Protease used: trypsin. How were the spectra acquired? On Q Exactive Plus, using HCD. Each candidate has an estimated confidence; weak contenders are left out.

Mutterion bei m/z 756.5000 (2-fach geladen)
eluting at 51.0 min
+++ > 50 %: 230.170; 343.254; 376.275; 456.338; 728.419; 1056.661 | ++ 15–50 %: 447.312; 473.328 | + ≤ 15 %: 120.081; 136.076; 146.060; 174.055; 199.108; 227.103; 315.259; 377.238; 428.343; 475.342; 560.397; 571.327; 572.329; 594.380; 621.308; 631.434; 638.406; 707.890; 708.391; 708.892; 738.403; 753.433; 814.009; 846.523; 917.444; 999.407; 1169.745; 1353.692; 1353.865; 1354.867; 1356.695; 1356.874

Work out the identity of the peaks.
whole tag: 230.170
a1: 315.259
b1: 343.254
y1: 376.275
a2: 428.343
y2: 447.312
b2: 456.338
y3: 560.397
y4: 631.434
y6: 846.523
y8: 1056.661
y9: 1169.745

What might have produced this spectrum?
[TMT6plex]-LIPLSQALAK[TMT6plex]
Certainty: 0.99
Not ruled out: nothing close

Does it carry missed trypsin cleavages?
No, none.